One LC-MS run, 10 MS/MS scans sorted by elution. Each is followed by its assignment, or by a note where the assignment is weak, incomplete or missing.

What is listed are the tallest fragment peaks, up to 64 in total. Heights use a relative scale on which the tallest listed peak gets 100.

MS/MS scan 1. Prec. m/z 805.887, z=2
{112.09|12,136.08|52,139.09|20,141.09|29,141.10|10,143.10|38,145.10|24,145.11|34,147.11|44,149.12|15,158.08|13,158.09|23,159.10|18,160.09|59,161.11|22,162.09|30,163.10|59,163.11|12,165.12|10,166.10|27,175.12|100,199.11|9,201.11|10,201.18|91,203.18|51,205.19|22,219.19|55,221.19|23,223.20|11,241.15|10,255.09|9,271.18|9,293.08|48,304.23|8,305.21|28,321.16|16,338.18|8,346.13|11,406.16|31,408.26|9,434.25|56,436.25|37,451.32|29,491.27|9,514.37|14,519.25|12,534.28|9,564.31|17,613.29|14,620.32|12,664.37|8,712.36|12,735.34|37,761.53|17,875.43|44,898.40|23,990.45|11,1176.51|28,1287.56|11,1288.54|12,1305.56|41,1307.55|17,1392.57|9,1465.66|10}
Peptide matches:
#1 [iTRAQ8plex]-Q[Deamidated]GEDYVSSTYR via the M+1 peak, 0.90
Modifications: an iTRAQ 8-plex tag on the N-terminus and deamidation on Q1
Backbone bonds with an ion: 8 of 10
Interpreted peaks:
{112.09|12 <immonium R-NH3>,136.08|52 <immonium Y>,139.09|20 <unassigned>,141.09|29 <unassigned>,141.10|10 <unassigned>,143.10|38 <unassigned>,145.10|24 <unassigned>,145.11|34 <unassigned>,147.11|44 <unassigned>,149.12|15 <unassigned>,158.08|13 <unassigned>,158.09|23 <y1-NH3>,159.10|18 <unassigned>,160.09|59 <unassigned>,161.11|22 <unassigned>,162.09|30 <unassigned>,163.10|59 <unassigned>,163.11|12 <unassigned>,165.12|10 <unassigned>,166.10|27 <unassigned>,175.12|100 <y1>,199.11|9 <unassigned>,201.11|10 <unassigned>,201.18|91 <unassigned>,203.18|51 <unassigned>,205.19|22 <unassigned>,219.19|55 <unassigned>,221.19|23 <unassigned>,223.20|11 <unassigned>,241.15|10 <unassigned>,255.09|9 <unassigned>,271.18|9 <unassigned>,293.08|48 <unassigned>,304.23|8 <unassigned>,305.21|28 <tag ion>,321.16|16 <y2-NH3>,338.18|8 <y2>,346.13|11 <unassigned>,406.16|31 <unassigned>,408.26|9 <unassigned>,434.25|56 <b1>,436.25|37 <unassigned>,451.32|29 <unassigned>,491.27|9 <b2>,514.37|14 <unassigned>,519.25|12 <unassigned>,534.28|9 <unassigned>,564.31|17 <unassigned>,613.29|14 <y5>,620.32|12 <b3>,664.37|8 <unassigned>,712.36|12 <y6>,735.34|37 <b4>,761.53|17 <unassigned>,875.43|44 <y7>,898.40|23 <b5>,990.45|11 <y8>,1176.51|28 <y10>,1287.56|11 <unassigned>,1288.54|12 <unassigned>,1305.56|41 <unassigned>,1307.55|17 <unassigned>,1392.57|9 <unassigned>,1465.66|10 <unassigned>}

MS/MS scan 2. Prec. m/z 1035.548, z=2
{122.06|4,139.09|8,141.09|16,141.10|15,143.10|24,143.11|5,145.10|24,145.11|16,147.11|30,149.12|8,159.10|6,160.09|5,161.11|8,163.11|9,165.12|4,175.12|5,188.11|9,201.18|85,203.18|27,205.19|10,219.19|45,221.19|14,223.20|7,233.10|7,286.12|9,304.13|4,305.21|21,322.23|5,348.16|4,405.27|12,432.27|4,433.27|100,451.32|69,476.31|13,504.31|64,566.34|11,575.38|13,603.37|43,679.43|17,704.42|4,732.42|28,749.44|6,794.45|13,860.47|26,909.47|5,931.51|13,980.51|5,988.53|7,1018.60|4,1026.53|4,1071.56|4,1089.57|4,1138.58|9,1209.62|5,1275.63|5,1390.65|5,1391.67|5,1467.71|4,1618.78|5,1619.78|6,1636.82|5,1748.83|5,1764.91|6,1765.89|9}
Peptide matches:
#1 [iTRAQ8plex]-QAVEQAGTADDLDK[iTRAQ8plex] via the M+1 peak, 0.99
Modifications: an iTRAQ 8-plex tag on the N-terminus and an iTRAQ 8-plex tag on K14
Backbone bonds with an ion: 13 of 13
Interpreted peaks:
{122.06|4 <unassigned>,139.09|8 <unassigned>,141.09|16 <unassigned>,141.10|15 <unassigned>,143.10|24 <unassigned>,143.11|5 <unassigned>,145.10|24 <unassigned>,145.11|16 <unassigned>,147.11|30 <unassigned>,149.12|8 <unassigned>,159.10|6 <unassigned>,160.09|5 <unassigned>,161.11|8 <unassigned>,163.11|9 <unassigned>,165.12|4 <unassigned>,175.12|5 <unassigned>,188.11|9 <unassigned>,201.18|85 <unassigned>,203.18|27 <unassigned>,205.19|10 <unassigned>,219.19|45 <unassigned>,221.19|14 <unassigned>,223.20|7 <unassigned>,233.10|7 <unassigned>,286.12|9 <unassigned>,304.13|4 <unassigned>,305.21|21 <tag ion>,322.23|5 <unassigned>,348.16|4 <unassigned>,405.27|12 <a1>,432.27|4 <unassigned>,433.27|100 <b1>,451.32|69 <y1>,476.31|13 <a2>,504.31|64 <b2>,566.34|11 <y2>,575.38|13 <a3>,603.37|43 <b3>,679.43|17 <y3>,704.42|4 <a4>,732.42|28 <b4>,749.44|6 <unassigned>,794.45|13 <y4>,860.47|26 <b5>,909.47|5 <y5>,931.51|13 <b6>,980.51|5 <y6>,988.53|7 <b7>,1018.60|4 <unassigned>,1026.53|4 <precursor-NH3^2>,1071.56|4 <b8-H2O>,1089.57|4 <b8>,1138.58|9 <y8>,1209.62|5 <y9>,1275.63|5 <b10>,1390.65|5 <b11>,1391.67|5 <unassigned>,1467.71|4 <unassigned>,1618.78|5 <b13>,1619.78|6 <y13-NH3>,1636.82|5 <y13>,1748.83|5 <unassigned>,1764.91|6 <unassigned>,1765.89|9 <unassigned>}

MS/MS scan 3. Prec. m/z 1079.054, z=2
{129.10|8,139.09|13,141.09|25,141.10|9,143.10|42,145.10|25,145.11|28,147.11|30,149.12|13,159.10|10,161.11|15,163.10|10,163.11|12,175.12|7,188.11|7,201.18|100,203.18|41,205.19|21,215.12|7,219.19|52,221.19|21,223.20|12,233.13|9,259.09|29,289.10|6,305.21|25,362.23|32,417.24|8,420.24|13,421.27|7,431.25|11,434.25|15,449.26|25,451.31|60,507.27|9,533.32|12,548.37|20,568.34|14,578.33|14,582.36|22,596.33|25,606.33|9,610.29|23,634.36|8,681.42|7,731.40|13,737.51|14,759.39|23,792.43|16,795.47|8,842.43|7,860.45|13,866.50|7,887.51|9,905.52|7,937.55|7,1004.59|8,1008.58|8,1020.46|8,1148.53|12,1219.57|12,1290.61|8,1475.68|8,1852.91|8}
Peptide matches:
#1 [iTRAQ8plex]-GSFYTC[Carbamidomethyl]QAAANVMK[iTRAQ8plex] via the M+1 peak, 0.99
Modifications: an iTRAQ 8-plex tag on the N-terminus, carbamidomethylation on C6 and an iTRAQ 8-plex tag on K14
Backbone bonds with an ion: 13 of 13
Interpreted peaks:
{129.10|8 <unassigned>,139.09|13 <unassigned>,141.09|25 <unassigned>,141.10|9 <unassigned>,143.10|42 <unassigned>,145.10|25 <unassigned>,145.11|28 <unassigned>,147.11|30 <unassigned>,149.12|13 <unassigned>,159.10|10 <unassigned>,161.11|15 <unassigned>,163.10|10 <unassigned>,163.11|12 <unassigned>,175.12|7 <unassigned>,188.11|7 <unassigned>,201.18|100 <unassigned>,203.18|41 <unassigned>,205.19|21 <unassigned>,215.12|7 <unassigned>,219.19|52 <unassigned>,221.19|21 <unassigned>,223.20|12 <unassigned>,233.13|9 <unassigned>,259.09|29 <unassigned>,289.10|6 <unassigned>,305.21|25 <tag ion>,362.23|32 <b1>,417.24|8 <unassigned>,420.24|13 <unassigned>,421.27|7 <a2>,431.25|11 <b2-H2O>,434.25|15 <unassigned>,449.26|25 <b2>,451.31|60 <y1>,507.27|9 <unassigned>,533.32|12 <unassigned>,548.37|20 <unassigned>,568.34|14 <a3>,578.33|14 <b3-H2O>,582.36|22 <y2>,596.33|25 <b3>,606.33|9 <unassigned>,610.29|23 <unassigned>,634.36|8 <unassigned>,681.42|7 <y3>,731.40|13 <a4>,737.51|14 <unassigned>,759.39|23 <b4>,792.43|16 <unassigned>,795.47|8 <y4>,842.43|7 <b5-H2O>,860.45|13 <b5>,866.50|7 <y5>,887.51|9 <unassigned>,905.52|7 <unassigned>,937.55|7 <y6>,1004.59|8 <unassigned>,1008.58|8 <y7>,1020.46|8 <b6>,1148.53|12 <b7>,1219.57|12 <b8>,1290.61|8 <b9>,1475.68|8 <b11>,1852.91|8 <unassigned>}

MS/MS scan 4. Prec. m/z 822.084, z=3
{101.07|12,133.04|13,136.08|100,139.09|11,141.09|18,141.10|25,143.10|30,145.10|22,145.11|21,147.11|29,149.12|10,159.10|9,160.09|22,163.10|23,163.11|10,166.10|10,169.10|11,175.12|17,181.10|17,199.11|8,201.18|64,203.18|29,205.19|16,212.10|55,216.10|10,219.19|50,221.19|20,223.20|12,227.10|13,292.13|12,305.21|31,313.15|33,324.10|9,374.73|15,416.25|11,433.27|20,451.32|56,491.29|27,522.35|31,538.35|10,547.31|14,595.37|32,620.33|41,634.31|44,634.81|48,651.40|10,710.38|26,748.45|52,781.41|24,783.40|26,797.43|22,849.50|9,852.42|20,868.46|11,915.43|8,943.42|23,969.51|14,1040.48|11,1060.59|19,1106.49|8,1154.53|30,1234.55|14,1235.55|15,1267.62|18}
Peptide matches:
#1 [iTRAQ8plex]-WEYC[Carbamidomethyl]YQPAPNTPEAK[iTRAQ8plex] via the M+2 peak, 0.99
Modifications: an iTRAQ 8-plex tag on the N-terminus, carbamidomethylation on C4 and an iTRAQ 8-plex tag on K15
Backbone bonds with an ion: 12 of 14
Interpreted peaks:
{101.07|12 <immonium Q>,133.04|13 <immonium C(cam)>,136.08|100 <immonium Y>,139.09|11 <unassigned>,141.09|18 <unassigned>,141.10|25 <unassigned>,143.10|30 <unassigned>,145.10|22 <unassigned>,145.11|21 <unassigned>,147.11|29 <unassigned>,149.12|10 <unassigned>,159.10|9 <unassigned>,160.09|22 <unassigned>,163.10|23 <unassigned>,163.11|10 <unassigned>,166.10|10 <unassigned>,169.10|11 <unassigned>,175.12|17 <unassigned>,181.10|17 <unassigned>,199.11|8 <unassigned>,201.18|64 <unassigned>,203.18|29 <unassigned>,205.19|16 <unassigned>,212.10|55 <unassigned>,216.10|10 <unassigned>,219.19|50 <unassigned>,221.19|20 <unassigned>,223.20|12 <unassigned>,227.10|13 <unassigned>,292.13|12 <unassigned>,305.21|31 <tag ion>,313.15|33 <int. PNT>,324.10|9 <unassigned>,374.73|15 <y4^2>,416.25|11 <y5-H2O^2>,433.27|20 <unassigned>,451.32|56 <y1>,491.29|27 <b1>,522.35|31 <y2>,538.35|10 <unassigned>,547.31|14 <unassigned>,595.37|32 <unassigned>,620.33|41 <b2>,634.31|44 <unassigned>,634.81|48 <unassigned>,651.40|10 <y3>,710.38|26 <unassigned>,748.45|52 <y4>,781.41|24 <unassigned>,783.40|26 <b3>,797.43|22 <unassigned>,849.50|9 <y5>,852.42|20 <unassigned>,868.46|11 <unassigned>,915.43|8 <a4>,943.42|23 <b4>,969.51|14 <unassigned>,1040.48|11 <unassigned>,1060.59|19 <y7>,1106.49|8 <b5>,1154.53|30 <unassigned>,1234.55|14 <b6>,1235.55|15 <b6+i>,1267.62|18 <unassigned>}

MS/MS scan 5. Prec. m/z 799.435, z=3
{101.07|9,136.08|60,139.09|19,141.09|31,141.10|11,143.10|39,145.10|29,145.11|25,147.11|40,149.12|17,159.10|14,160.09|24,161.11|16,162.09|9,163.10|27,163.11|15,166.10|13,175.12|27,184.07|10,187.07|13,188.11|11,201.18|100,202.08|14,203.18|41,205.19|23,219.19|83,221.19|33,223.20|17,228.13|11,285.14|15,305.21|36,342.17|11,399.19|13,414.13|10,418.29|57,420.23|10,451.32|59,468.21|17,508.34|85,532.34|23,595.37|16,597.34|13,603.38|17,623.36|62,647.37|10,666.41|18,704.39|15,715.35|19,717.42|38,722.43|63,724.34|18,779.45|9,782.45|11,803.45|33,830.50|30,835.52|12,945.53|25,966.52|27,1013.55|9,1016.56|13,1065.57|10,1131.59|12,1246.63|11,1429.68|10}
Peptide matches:
#1 [iTRAQ8plex]-LNANIDADDNSLIVN[Deamidated]GK[iTRAQ8plex] via the M+1 peak, 0.90
Modifications: an iTRAQ 8-plex tag on the N-terminus, deamidation on N15 and an iTRAQ 8-plex tag on K17
Backbone bonds with an ion: 13 of 16
Interpreted peaks:
{101.07|9 <unassigned>,136.08|60 <unassigned>,139.09|19 <unassigned>,141.09|31 <unassigned>,141.10|11 <unassigned>,143.10|39 <unassigned>,145.10|29 <unassigned>,145.11|25 <unassigned>,147.11|40 <unassigned>,149.12|17 <unassigned>,159.10|14 <unassigned>,160.09|24 <unassigned>,161.11|16 <unassigned>,162.09|9 <unassigned>,163.10|27 <unassigned>,163.11|15 <unassigned>,166.10|13 <unassigned>,175.12|27 <unassigned>,184.07|10 <unassigned>,187.07|13 <unassigned>,188.11|11 <unassigned>,201.18|100 <unassigned>,202.08|14 <unassigned>,203.18|41 <unassigned>,205.19|23 <unassigned>,219.19|83 <unassigned>,221.19|33 <unassigned>,223.20|17 <unassigned>,228.13|11 <unassigned>,285.14|15 <unassigned>,305.21|36 <tag ion>,342.17|11 <unassigned>,399.19|13 <unassigned>,414.13|10 <unassigned>,418.29|57 <b1>,420.23|10 <unassigned>,451.32|59 <y1>,468.21|17 <unassigned>,508.34|85 <y2>,532.34|23 <b2>,595.37|16 <unassigned>,597.34|13 <unassigned>,603.38|17 <b3>,623.36|62 <y3>,647.37|10 <unassigned>,666.41|18 <unassigned>,704.39|15 <unassigned>,715.35|19 <unassigned>,717.42|38 <b4>,722.43|63 <y4>,724.34|18 <unassigned>,779.45|9 <unassigned>,782.45|11 <unassigned>,803.45|33 <unassigned>,830.50|30 <b5>,835.52|12 <y5>,945.53|25 <b6>,966.52|27 <unassigned>,1013.55|9 <unassigned>,1016.56|13 <b7>,1065.57|10 <unassigned>,1131.59|12 <b8>,1246.63|11 <unassigned>,1429.68|10 <b11-H2O>}

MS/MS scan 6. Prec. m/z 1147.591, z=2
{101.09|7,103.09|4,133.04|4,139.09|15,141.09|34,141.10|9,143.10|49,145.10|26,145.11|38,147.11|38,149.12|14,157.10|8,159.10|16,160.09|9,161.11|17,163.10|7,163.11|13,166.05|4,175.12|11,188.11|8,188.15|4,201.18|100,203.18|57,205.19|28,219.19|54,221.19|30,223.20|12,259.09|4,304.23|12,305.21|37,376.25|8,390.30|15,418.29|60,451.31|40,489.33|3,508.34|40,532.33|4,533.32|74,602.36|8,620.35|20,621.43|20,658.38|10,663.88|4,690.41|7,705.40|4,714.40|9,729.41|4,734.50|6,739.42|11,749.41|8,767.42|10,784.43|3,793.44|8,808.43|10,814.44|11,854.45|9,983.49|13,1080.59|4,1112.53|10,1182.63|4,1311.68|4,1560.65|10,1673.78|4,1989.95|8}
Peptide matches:
#1 [iTRAQ8plex]-LN[Deamidated]SFSEETGC[Carbamidomethyl]EILGK[iTRAQ8plex] via the M+1 peak, 0.55
Interpreted peaks:
{101.09|7 <unassigned>,103.09|4 <unassigned>,133.04|4 <immonium C(cam)>,139.09|15 <unassigned>,141.09|34 <unassigned>,141.10|9 <unassigned>,143.10|49 <unassigned>,145.10|26 <unassigned>,145.11|38 <unassigned>,147.11|38 <unassigned>,149.12|14 <unassigned>,157.10|8 <unassigned>,159.10|16 <unassigned>,160.09|9 <unassigned>,161.11|17 <unassigned>,163.10|7 <unassigned>,163.11|13 <unassigned>,166.05|4 <unassigned>,175.12|11 <unassigned>,188.11|8 <unassigned>,188.15|4 <unassigned>,201.18|100 <unassigned>,203.18|57 <unassigned>,205.19|28 <unassigned>,219.19|54 <unassigned>,221.19|30 <unassigned>,223.20|12 <unassigned>,259.09|4 <unassigned>,304.23|12 <unassigned>,305.21|37 <tag ion>,376.25|8 <unassigned>,390.30|15 <a1>,418.29|60 <b1>,451.31|40 <y1>,489.33|3 <unassigned>,508.34|40 <y2>,532.33|4 <unassigned>,533.32|74 <b2>,602.36|8 <unassigned>,620.35|20 <b3>,621.43|20 <y3>,658.38|10 <unassigned>,663.88|4 <unassigned>,690.41|7 <unassigned>,705.40|4 <unassigned>,714.40|9 <unassigned>,729.41|4 <unassigned>,734.50|6 <y4>,739.42|11 <a4>,749.41|8 <b4-H2O>,767.42|10 <b4>,784.43|3 <unassigned>,793.44|8 <unassigned>,808.43|10 <unassigned>,814.44|11 <unassigned>,854.45|9 <b5>,983.49|13 <b6>,1080.59|4 <y7>,1112.53|10 <b7>,1182.63|4 <unassigned>,1311.68|4 <unassigned>,1560.65|10 <unassigned>,1673.78|4 <unassigned>,1989.95|8 <unassigned>}

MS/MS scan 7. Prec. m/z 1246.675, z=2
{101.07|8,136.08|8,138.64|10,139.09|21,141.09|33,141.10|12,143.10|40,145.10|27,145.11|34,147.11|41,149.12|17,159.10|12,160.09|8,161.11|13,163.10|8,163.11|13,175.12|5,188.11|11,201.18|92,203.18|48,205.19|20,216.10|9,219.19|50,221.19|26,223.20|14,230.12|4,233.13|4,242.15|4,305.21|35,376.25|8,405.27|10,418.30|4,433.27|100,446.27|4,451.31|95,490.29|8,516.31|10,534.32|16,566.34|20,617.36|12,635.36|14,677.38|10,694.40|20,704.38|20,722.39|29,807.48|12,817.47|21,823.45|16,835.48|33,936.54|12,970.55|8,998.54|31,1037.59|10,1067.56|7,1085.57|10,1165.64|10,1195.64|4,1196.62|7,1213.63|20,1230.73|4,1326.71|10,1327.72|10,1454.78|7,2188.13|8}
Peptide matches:
#1 [iTRAQ8plex]-QTTSLYSQIQTLEQDK[iTRAQ8plex] via the M+1 peak, 0.99
Modifications: an iTRAQ 8-plex tag on the N-terminus and an iTRAQ 8-plex tag on K16
Backbone bonds with an ion: 15 of 15
Interpreted peaks:
{101.07|8 <immonium Q>,136.08|8 <immonium Y>,138.64|10 <unassigned>,139.09|21 <unassigned>,141.09|33 <unassigned>,141.10|12 <unassigned>,143.10|40 <unassigned>,145.10|27 <unassigned>,145.11|34 <unassigned>,147.11|41 <unassigned>,149.12|17 <unassigned>,159.10|12 <unassigned>,160.09|8 <unassigned>,161.11|13 <unassigned>,163.10|8 <unassigned>,163.11|13 <unassigned>,175.12|5 <unassigned>,188.11|11 <unassigned>,201.18|92 <unassigned>,203.18|48 <unassigned>,205.19|20 <unassigned>,216.10|9 <int. SQ>,219.19|50 <unassigned>,221.19|26 <unassigned>,223.20|14 <unassigned>,230.12|4 <unassigned>,233.13|4 <unassigned>,242.15|4 <int. QI>,305.21|35 <unassigned>,376.25|8 <unassigned>,405.27|10 <a1>,418.30|4 <unassigned>,433.27|100 <b1>,446.27|4 <unassigned>,451.31|95 <y1>,490.29|8 <unassigned>,516.31|10 <b2-H2O>,534.32|16 <b2>,566.34|20 <y2>,617.36|12 <b3-H2O>,635.36|14 <b3>,677.38|10 <y3-NH3>,694.40|20 <y3>,704.38|20 <b4-H2O>,722.39|29 <b4>,807.48|12 <a5>,817.47|21 <b5-H2O>,823.45|16 <y4>,835.48|33 <b5>,936.54|12 <y5>,970.55|8 <a6>,998.54|31 <b6>,1037.59|10 <y6>,1067.56|7 <b7-H2O>,1085.57|10 <b7>,1165.64|10 <y7>,1195.64|4 <b8-H2O>,1196.62|7 <b8-NH3>,1213.63|20 <b8>,1230.73|4 <unassigned>,1326.71|10 <b9>,1327.72|10 <b9+i>,1454.78|7 <b10>,2188.13|8 <unassigned>}

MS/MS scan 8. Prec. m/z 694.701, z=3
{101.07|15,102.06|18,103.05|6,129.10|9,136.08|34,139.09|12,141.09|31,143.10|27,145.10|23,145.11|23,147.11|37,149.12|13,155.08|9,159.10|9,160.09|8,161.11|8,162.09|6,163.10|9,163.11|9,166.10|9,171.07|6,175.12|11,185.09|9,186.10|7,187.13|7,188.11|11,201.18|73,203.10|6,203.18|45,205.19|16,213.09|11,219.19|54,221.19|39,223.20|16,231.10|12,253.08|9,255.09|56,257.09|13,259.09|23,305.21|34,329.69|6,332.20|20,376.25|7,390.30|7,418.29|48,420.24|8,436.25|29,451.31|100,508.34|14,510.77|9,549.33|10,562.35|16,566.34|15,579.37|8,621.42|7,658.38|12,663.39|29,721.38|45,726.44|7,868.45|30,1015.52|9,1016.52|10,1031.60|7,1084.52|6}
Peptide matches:
#1 [iTRAQ8plex]-MLGDFFATETPDK[iTRAQ8plex] via the M+2 peak, 0.99
Modifications: an iTRAQ 8-plex tag on the N-terminus and an iTRAQ 8-plex tag on K13
Backbone bonds with an ion: 8 of 12
Interpreted peaks:
{101.07|15 <unassigned>,102.06|18 <immonium E>,103.05|6 <unassigned>,129.10|9 <unassigned>,136.08|34 <unassigned>,139.09|12 <unassigned>,141.09|31 <unassigned>,143.10|27 <unassigned>,145.10|23 <unassigned>,145.11|23 <unassigned>,147.11|37 <unassigned>,149.12|13 <unassigned>,155.08|9 <unassigned>,159.10|9 <unassigned>,160.09|8 <unassigned>,161.11|8 <unassigned>,162.09|6 <unassigned>,163.10|9 <unassigned>,163.11|9 <unassigned>,166.10|9 <unassigned>,171.07|6 <unassigned>,175.12|11 <unassigned>,185.09|9 <unassigned>,186.10|7 <unassigned>,187.13|7 <unassigned>,188.11|11 <unassigned>,201.18|73 <unassigned>,203.10|6 <unassigned>,203.18|45 <unassigned>,205.19|16 <unassigned>,213.09|11 <unassigned>,219.19|54 <unassigned>,221.19|39 <unassigned>,223.20|16 <unassigned>,231.10|12 <unassigned>,253.08|9 <unassigned>,255.09|56 <unassigned>,257.09|13 <unassigned>,259.09|23 <unassigned>,305.21|34 <tag ion>,329.69|6 <unassigned>,332.20|20 <y3^2>,376.25|7 <unassigned>,390.30|7 <unassigned>,418.29|48 <unassigned>,420.24|8 <unassigned>,436.25|29 <b1>,451.31|100 <y1>,508.34|14 <unassigned>,510.77|9 <unassigned>,549.33|10 <b2>,562.35|16 <unassigned>,566.34|15 <y2>,579.37|8 <unassigned>,621.42|7 <unassigned>,658.38|12 <unassigned>,663.39|29 <y3>,721.38|45 <b4>,726.44|7 <unassigned>,868.45|30 <b5>,1015.52|9 <b6>,1016.52|10 <b6+i>,1031.60|7 <unassigned>,1084.52|6 <unassigned>}

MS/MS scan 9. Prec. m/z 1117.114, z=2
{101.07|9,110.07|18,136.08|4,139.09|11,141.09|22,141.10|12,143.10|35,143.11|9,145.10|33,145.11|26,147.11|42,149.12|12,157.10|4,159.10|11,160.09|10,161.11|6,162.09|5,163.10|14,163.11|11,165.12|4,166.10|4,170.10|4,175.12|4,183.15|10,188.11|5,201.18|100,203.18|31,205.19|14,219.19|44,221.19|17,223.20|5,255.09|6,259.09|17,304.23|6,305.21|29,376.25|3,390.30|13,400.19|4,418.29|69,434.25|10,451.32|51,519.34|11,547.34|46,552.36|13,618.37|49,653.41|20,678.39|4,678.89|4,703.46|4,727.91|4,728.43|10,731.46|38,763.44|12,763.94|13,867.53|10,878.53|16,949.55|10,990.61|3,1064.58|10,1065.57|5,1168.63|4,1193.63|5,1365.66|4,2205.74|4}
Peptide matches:
#1 [iTRAQ8plex]-LQ[Deamidated]ALFADEGDTITTK[iTRAQ8plex] via the M+1 peak, 0.35
Interpreted peaks:
{101.07|9 <unassigned>,110.07|18 <unassigned>,136.08|4 <unassigned>,139.09|11 <unassigned>,141.09|22 <unassigned>,141.10|12 <unassigned>,143.10|35 <unassigned>,143.11|9 <unassigned>,145.10|33 <unassigned>,145.11|26 <unassigned>,147.11|42 <unassigned>,149.12|12 <unassigned>,157.10|4 <unassigned>,159.10|11 <unassigned>,160.09|10 <unassigned>,161.11|6 <unassigned>,162.09|5 <unassigned>,163.10|14 <unassigned>,163.11|11 <unassigned>,165.12|4 <unassigned>,166.10|4 <unassigned>,170.10|4 <unassigned>,175.12|4 <unassigned>,183.15|10 <unassigned>,188.11|5 <unassigned>,201.18|100 <unassigned>,203.18|31 <unassigned>,205.19|14 <unassigned>,219.19|44 <unassigned>,221.19|17 <unassigned>,223.20|5 <unassigned>,255.09|6 <unassigned>,259.09|17 <unassigned>,304.23|6 <unassigned>,305.21|29 <tag ion>,376.25|3 <unassigned>,390.30|13 <a1>,400.19|4 <unassigned>,418.29|69 <b1>,434.25|10 <unassigned>,451.32|51 <y1>,519.34|11 <a2>,547.34|46 <b2>,552.36|13 <y2>,618.37|49 <b3>,653.41|20 <y3>,678.39|4 <unassigned>,678.89|4 <unassigned>,703.46|4 <a4>,727.91|4 <unassigned>,728.43|10 <unassigned>,731.46|38 <b4>,763.44|12 <unassigned>,763.94|13 <unassigned>,867.53|10 <y5>,878.53|16 <b5>,949.55|10 <b6>,990.61|3 <unassigned>,1064.58|10 <b7>,1065.57|5 <unassigned>,1168.63|4 <y8>,1193.63|5 <b8>,1365.66|4 <b10>,2205.74|4 <unassigned>}

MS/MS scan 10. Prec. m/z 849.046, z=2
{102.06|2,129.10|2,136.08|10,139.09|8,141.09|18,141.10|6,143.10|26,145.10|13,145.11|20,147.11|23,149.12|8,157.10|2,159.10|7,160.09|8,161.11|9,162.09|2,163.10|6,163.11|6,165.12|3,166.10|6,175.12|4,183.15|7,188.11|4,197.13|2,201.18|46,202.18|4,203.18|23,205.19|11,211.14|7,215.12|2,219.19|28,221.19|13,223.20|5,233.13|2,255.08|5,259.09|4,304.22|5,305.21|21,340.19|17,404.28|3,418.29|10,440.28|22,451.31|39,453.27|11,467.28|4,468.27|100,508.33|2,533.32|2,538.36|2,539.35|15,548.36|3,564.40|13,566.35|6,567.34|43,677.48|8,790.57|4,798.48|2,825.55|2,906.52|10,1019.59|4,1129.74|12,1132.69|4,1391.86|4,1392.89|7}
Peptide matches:
#1 [iTRAQ8plex]-YVPLEILLK[iTRAQ8plex] via the M+1 peak, 0.99
Modifications: an iTRAQ 8-plex tag on the N-terminus and an iTRAQ 8-plex tag on K9
Backbone bonds with an ion: 6 of 8
Interpreted peaks:
{102.06|2 <immonium E>,129.10|2 <unassigned>,136.08|10 <immonium Y>,139.09|8 <unassigned>,141.09|18 <unassigned>,141.10|6 <unassigned>,143.10|26 <unassigned>,145.10|13 <unassigned>,145.11|20 <unassigned>,147.11|23 <unassigned>,149.12|8 <unassigned>,157.10|2 <unassigned>,159.10|7 <unassigned>,160.09|8 <unassigned>,161.11|9 <unassigned>,162.09|2 <unassigned>,163.10|6 <unassigned>,163.11|6 <unassigned>,165.12|3 <unassigned>,166.10|6 <unassigned>,175.12|4 <unassigned>,183.15|7 <unassigned>,188.11|4 <unassigned>,197.13|2 <unassigned>,201.18|46 <unassigned>,202.18|4 <unassigned>,203.18|23 <unassigned>,205.19|11 <unassigned>,211.14|7 <unassigned>,215.12|2 <unassigned>,219.19|28 <unassigned>,221.19|13 <unassigned>,223.20|5 <unassigned>,233.13|2 <unassigned>,255.08|5 <unassigned>,259.09|4 <unassigned>,304.22|5 <unassigned>,305.21|21 <tag ion>,340.19|17 <int. PLE>,404.28|3 <unassigned>,418.29|10 <unassigned>,440.28|22 <a1>,451.31|39 <y1>,453.27|11 <int. PLEI>,467.28|4 <unassigned>,468.27|100 <b1>,508.33|2 <y6-NH3^2>,533.32|2 <unassigned>,538.36|2 <unassigned>,539.35|15 <a2>,548.36|3 <unassigned>,564.40|13 <y2>,566.35|6 <int. PLEIL>,567.34|43 <b2>,677.48|8 <y3>,790.57|4 <y4>,798.48|2 <unassigned>,825.55|2 <unassigned>,906.52|10 <b5>,1019.59|4 <b6>,1129.74|12 <y7>,1132.69|4 <b7>,1391.86|4 <unassigned>,1392.89|7 <unassigned>}

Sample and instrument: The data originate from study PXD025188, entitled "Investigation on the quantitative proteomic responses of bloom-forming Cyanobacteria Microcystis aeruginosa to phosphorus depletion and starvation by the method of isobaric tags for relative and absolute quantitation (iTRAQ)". Sample: Microcystis aeruginosa. The sample: strain: FACHB-905; material: cells; medium: BG-11 with varied phosphorus; time: 7 days; mixed conditions: phosphorus 5.4 mg/L (2 replicates), 0.054 mg/L (3 replicates), 0 mg/L (3 replicates); fraction: SCX fraction 5. The proteins underwent trypsin digestion. Precursors were fragmented using HCD; instrument: Q Exactive HF.